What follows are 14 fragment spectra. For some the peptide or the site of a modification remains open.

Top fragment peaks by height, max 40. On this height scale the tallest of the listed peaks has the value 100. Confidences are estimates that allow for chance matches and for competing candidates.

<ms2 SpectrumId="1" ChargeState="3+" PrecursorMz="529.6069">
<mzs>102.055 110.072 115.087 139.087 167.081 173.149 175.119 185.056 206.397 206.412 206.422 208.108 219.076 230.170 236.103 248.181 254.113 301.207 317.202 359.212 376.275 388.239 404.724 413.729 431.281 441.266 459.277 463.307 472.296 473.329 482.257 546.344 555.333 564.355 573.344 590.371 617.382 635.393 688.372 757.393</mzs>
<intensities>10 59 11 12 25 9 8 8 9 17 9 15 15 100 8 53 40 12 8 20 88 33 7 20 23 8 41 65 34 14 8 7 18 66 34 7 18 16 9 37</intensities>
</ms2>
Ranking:
1. (tmt)-ELTDS(ph)PATSK(tmt): 0.99
Calculated monoisotopic mass: 1585.8006 Da
Matched intensity: 52%
Protein match: Zinc finger homeobox protein 3 (ZFHX3, Q15911)
Location: 1185-1194
Species: Homo sapiens
Identified fragments:
376.275  y1 +K(tmt)
463.307  y2 +S
564.355  y3 +T
635.393  y4 +A
359.212  b1 +(tmt)-E
472.296  b2 +L
573.344  b3 +T
688.372  b4 +D
546.344  y3-H2O
617.382  y4-H2O
555.333  b3-H2O
757.393  b5-H3PO4
102.055  Imm-E
230.170  whole tag

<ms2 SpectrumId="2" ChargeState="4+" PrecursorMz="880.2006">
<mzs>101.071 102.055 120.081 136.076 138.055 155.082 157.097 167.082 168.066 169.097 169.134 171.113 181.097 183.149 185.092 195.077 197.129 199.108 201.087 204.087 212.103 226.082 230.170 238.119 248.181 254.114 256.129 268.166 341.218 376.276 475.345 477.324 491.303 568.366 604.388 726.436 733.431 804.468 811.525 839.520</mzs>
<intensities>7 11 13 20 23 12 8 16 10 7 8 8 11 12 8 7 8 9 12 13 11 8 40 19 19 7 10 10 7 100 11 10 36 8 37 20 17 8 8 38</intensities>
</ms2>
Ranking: none found

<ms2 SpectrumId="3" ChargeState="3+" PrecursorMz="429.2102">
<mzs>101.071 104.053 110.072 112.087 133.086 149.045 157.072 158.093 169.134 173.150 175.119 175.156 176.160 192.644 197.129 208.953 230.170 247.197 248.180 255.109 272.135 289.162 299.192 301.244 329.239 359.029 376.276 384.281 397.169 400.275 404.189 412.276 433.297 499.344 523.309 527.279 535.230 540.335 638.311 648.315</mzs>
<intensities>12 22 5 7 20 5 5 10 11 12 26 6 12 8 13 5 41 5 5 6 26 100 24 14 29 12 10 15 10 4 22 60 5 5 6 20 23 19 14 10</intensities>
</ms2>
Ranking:
1. (tmt)-S(ph)LQLMDNR: 0.99
Calculated monoisotopic mass: 1284.6100 Da
Matched intensity: 61%
Protein match: Dedicator of cytokinesis protein 5 (DOCK5, Q9H7D0)
Location: 1766-1773
Species: Homo sapiens
Identified fragments:
175.119  y1 +R
289.162  y2 +N
404.189  y3 +D
535.230  y4 +M
648.315  y5 +L
397.169  b1 +(tmt)-S(ph)
638.311  b3 +LQ
158.093  y1-NH3
272.135  y2-NH3
412.276  b2-H3PO4
540.335  b3-H3PO4
101.071  Imm-Q
104.053  Imm-M
112.087  Imm-R-NH3
230.170  whole tag

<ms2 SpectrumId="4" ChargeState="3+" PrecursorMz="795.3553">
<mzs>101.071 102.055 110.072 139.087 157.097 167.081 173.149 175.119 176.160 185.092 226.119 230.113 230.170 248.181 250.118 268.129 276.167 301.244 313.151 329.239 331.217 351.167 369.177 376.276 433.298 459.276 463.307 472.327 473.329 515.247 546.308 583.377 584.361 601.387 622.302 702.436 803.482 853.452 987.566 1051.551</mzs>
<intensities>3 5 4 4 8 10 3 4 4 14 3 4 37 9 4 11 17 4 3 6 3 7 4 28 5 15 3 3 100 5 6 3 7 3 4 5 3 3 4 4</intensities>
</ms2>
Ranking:
1. (tmt)-TQSS(ph)S(ph)C(cam)EDLPSTTQPK(tmt): 0.80
2. (tmt)-TQSS(ph)SC(cam)EDLPS(ph)TTQPK(tmt): 0.05
3. (tmt)-TQSSS(ph)C(cam)EDLPS(ph)TTQPK(tmt): 0.05
The peaks do not settle the modification site.
Identified fragments for the leading candidate:
376.276  y1 +K(tmt)
473.329  y2 +P
601.387  y3 +Q
702.436  y4 +T
803.482  y5 +T
987.566  y7 +PS
331.217  b1 +(tmt)-T
459.276  b2 +Q
546.308  b3 +S
583.377  y3-H2O
584.361  y3-NH3
157.097  internal-PS-CO
167.081  internal-PS-H2O
185.092  internal-PS
226.119  internal-QP
230.113  internal-TQ
515.247  internal-PSTTQ
101.071  Imm-Q
102.055  Imm-E
230.170  whole tag

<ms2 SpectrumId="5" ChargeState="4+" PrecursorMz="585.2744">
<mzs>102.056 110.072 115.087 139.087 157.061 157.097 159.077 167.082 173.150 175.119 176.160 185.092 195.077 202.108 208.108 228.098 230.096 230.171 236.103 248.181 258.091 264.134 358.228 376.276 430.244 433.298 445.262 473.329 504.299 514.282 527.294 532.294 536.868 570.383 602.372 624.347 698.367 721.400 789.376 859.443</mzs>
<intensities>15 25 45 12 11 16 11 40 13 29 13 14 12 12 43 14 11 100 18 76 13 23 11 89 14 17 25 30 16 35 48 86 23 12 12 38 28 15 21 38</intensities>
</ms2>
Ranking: unassigned

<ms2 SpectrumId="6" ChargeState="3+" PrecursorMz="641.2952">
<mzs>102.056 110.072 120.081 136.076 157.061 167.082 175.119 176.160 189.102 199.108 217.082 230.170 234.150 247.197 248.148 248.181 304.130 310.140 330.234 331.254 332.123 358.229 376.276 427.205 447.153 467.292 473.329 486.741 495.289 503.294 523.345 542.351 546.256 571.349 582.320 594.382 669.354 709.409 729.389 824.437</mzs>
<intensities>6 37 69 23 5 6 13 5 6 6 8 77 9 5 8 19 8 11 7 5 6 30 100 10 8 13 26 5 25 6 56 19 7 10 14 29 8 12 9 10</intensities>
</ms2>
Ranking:
1. (tmt)-QHSSDS(ph)FDDAFK(tmt): 0.80
2. (tmt)-QHSS(ph)DSFDDAFK(tmt): 0.15
The peaks do not settle the modification site.
Protein match: Cap-specific mRNA (nucleoside-2'-O-)-methyltransferase 1 (CMTR1, Q8N1G2)
Location: 61-72
Species: Homo sapiens
Identified fragments for the leading candidate:
376.276  y1 +K(tmt)
523.345  y2 +F
594.382  y3 +A
709.409  y4 +D
824.437  y5 +D
358.229  b1 +(tmt)-Q
495.289  b2 +H
248.148  b2++
582.320  b3 +S
669.354  b4 +S
427.205  b6-H3PO4++
330.234  a1
467.292  a2
110.072  Imm-H
120.081  Imm-F
230.170  whole tag

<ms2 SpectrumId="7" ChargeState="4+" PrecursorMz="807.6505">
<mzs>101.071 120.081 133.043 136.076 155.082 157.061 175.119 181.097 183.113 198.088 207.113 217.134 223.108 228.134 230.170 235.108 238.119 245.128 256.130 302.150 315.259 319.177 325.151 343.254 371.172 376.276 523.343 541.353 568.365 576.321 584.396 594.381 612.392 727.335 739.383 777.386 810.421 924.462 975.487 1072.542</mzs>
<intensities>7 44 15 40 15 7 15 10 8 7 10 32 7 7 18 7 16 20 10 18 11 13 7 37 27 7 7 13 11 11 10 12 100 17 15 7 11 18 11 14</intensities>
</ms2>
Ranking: unassigned

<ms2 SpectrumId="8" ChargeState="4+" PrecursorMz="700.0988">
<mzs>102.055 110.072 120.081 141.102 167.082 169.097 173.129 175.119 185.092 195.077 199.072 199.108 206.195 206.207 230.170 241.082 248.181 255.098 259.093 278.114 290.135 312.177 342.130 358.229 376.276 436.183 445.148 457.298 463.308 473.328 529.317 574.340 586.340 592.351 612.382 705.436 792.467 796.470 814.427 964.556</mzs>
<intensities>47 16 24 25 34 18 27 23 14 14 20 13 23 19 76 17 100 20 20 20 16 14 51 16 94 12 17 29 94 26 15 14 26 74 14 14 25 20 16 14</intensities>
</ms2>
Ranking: not identified

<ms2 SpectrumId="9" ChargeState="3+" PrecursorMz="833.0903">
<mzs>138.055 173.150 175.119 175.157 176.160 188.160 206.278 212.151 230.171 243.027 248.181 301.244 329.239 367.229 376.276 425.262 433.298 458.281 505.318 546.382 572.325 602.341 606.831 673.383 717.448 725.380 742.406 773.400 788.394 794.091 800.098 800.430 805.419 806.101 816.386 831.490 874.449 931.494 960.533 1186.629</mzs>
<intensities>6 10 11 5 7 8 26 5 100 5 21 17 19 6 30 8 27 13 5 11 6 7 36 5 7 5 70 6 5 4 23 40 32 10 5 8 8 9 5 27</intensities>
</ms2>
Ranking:
1. (tmt)-VENSNTVRT(ph)PEENGNLGK(tmt) at M+1: 0.98
Calculated monoisotopic mass: 2495.2423 Da
Matched intensity: 58%
Protein match: Zinc finger MYM-type protein 3 (ZMYM3, Q14202)
Location: 787-804
Species: Homo sapiens
Identified fragments:
376.276  y1 +K(tmt)
433.298  y2 +G
546.382  y3 +L
717.448  y5 +GN
831.490  y6 +N
960.533  y7 +E
1186.629  y9 +PE
329.239  b1 +(tmt)-V
458.281  b2 +E
572.325  b3 +N
773.400  b5 +SN
874.449  b6 +T
606.831  b9-H3PO4++
301.244  a1
800.098  p-H3PO4+++
230.171  whole tag
800.430  p-H3PO4+++ M+1

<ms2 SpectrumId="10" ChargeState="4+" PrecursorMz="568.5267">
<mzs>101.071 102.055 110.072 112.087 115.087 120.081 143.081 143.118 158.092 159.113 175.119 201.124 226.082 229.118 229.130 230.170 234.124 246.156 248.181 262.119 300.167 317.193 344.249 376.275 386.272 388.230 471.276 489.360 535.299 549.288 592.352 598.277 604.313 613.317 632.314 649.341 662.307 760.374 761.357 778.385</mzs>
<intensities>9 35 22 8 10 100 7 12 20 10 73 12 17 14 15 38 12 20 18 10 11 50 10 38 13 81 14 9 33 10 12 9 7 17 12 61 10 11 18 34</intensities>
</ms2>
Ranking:
1. (tmt)-RHS(ph)FATEGAGAVENFAAAR: 0.75
2. (tmt)-RHSFAT(ph)EGAGAVENFAAAR: 0.20
The peaks do not settle the modification site.
Protein match: Protein FAM83H (FAM83H, Q6ZRV2)
Location: 409-427
Species: Homo sapiens
Identified fragments for the leading candidate:
175.119  y1 +R
246.156  y2 +A
317.193  y3 +A
388.230  y4 +A
535.299  y5 +F
649.341  y6 +N
778.385  y7 +E
386.272  b1 +(tmt)-R
598.277  b8++
662.307  b10++ +AG
158.092  y1-NH3
229.130  y2-NH3
300.167  y3-NH3
632.314  y6-NH3
760.374  y7-H2O
761.357  y7-NH3
592.352  b3-H3PO4
549.288  b8-H3PO4++
613.317  b10-H3PO4++
115.087  internal-AA-CO
143.081  internal-AA
201.124  internal-VE-CO
229.118  internal-VE
234.124  internal-NF-CO
262.119  internal-NF
102.055  Imm-E
110.072  Imm-H
112.087  Imm-R-NH3
120.081  Imm-F
230.170  whole tag

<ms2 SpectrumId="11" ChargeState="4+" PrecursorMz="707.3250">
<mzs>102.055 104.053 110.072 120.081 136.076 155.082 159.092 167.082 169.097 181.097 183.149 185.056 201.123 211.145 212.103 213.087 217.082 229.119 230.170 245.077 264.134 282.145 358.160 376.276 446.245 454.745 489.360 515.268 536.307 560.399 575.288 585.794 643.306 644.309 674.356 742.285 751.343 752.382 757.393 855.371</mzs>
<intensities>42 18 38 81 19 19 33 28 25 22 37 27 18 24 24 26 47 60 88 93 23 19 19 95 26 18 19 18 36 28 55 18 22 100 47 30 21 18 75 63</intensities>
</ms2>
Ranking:
1. (tmt)-SES(ph)ELIDELSEDFDRSEC(cam)K(tmt): 0.95
Calculated monoisotopic mass: 2825.2720 Da
Matched intensity: 65%
Protein match: Calpastatin (CAST, P20810)
Location: 364-382
Species: Homo sapiens
Identified fragments:
376.276  y1 +K(tmt)
536.307  y2 +C(cam)
752.382  y4 +SE
454.745  y5++ +R
585.794  y7++ +FD
643.306  y8++ +D
751.343  y10++ +SE
446.245  b2 +(tmt)-SE
742.285  b4 +S(ph)E
855.371  b5 +L
515.268  b3-H3PO4
644.309  b4-H3PO4
757.393  b5-H3PO4
201.123  internal-LS
217.082  internal-SE
229.119  internal-ID
245.077  internal-DE
358.160  internal-IDE
102.055  Imm-E
120.081  Imm-F
230.170  whole tag

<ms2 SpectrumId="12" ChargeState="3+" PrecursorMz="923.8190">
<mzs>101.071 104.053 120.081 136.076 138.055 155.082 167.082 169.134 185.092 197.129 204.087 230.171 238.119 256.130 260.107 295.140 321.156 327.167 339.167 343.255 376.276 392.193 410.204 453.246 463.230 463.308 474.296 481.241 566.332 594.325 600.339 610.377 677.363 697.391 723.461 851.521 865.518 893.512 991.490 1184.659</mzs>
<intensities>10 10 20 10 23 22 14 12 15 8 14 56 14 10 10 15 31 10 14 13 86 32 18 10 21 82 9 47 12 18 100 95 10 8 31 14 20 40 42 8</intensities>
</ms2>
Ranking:
1. (tmt)-LMGS(ph)PPVPGPSAALTTMQLFSK(tmt) at M+1: 0.99
Calculated monoisotopic mass: 2767.4459 Da
Matched intensity: 79%
Protein match: F-box only protein 28 (FBXO28, Q9NVF7)
Location: 232-253
Species: Homo sapiens
Identified fragments:
376.276  y1 +K(tmt)
463.308  y2 +S
610.377  y3 +F
723.461  y4 +L
851.521  y5 +Q
1184.659  y8 +TTM
343.255  b1 +(tmt)-L
474.296  b2 +M
991.490  b7
600.339  b4-H3PO4
697.391  b5-H3PO4
893.512  b7-H3PO4
155.082  internal-PG
167.082  internal-PS-H2O
169.134  internal-PV-CO
185.092  internal-PS
197.129  internal-PV
238.119  internal-PSA-H2O
256.130  internal-PSA
260.107  internal-MQ
327.167  internal-PSAA
339.167  internal-PGPS
410.204  internal-PGPSA
481.241  internal-PGPSAA
101.071  Imm-Q
104.053  Imm-M
120.081  Imm-F
230.171  whole tag

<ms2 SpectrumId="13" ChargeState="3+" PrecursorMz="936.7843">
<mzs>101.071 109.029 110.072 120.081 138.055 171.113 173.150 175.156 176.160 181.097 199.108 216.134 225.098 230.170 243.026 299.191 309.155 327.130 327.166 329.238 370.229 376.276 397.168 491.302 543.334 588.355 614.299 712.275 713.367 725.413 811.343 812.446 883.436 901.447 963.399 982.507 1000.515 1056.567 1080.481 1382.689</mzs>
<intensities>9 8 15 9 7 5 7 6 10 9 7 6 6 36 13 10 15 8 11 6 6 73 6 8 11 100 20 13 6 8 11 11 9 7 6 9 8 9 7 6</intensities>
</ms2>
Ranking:
1. (tmt)-S(ph)AEDVSTVPTQPDNPFSHPDK(tmt) at M+2: 0.99
Calculated monoisotopic mass: 2805.3264 Da
Matched intensity: 80%
Protein match: Synaptotagmin-like protein 2 (SYTL2, Q9HCH5)
Location: 535-555
Species: Homo sapiens
Identified fragments:
376.276  y1 +K(tmt)
491.302  y2 +D
588.355  y3 +P
725.413  y4 +H
812.446  y5 +S
1056.567  y7 +PF
1382.689  y10 +PDN
397.168  b1 +(tmt)-S(ph)
712.275  b4 +AED
811.343  b5 +V
370.229  b2-H3PO4
614.299  b4-H3PO4
713.367  b5-H3PO4
901.447  b7-H3PO4
1000.515  b8-H3PO4
1080.481  b8-H2O
171.113  internal-PT-CO
181.097  internal-PT-H2O
199.108  internal-PT
225.098  internal-SH
309.155  internal-PTQ-H2O
327.130  internal-PDN
327.166  internal-PTQ
101.071  Imm-Q
110.072  Imm-H
120.081  Imm-F
230.170  whole tag

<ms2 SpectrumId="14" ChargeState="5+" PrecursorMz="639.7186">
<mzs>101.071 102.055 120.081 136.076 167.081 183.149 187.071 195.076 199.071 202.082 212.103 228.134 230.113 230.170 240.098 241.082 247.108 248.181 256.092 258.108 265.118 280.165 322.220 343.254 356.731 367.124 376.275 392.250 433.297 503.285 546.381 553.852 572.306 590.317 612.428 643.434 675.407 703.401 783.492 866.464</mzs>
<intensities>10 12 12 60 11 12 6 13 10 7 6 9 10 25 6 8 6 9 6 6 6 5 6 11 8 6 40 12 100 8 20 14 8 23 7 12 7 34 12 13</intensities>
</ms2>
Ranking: unidentified

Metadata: The sample material stems from Homo sapiens. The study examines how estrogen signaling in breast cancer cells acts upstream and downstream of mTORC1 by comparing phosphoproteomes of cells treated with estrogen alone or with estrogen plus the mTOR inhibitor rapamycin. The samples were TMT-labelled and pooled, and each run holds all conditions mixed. Data acquired on Q Exactive.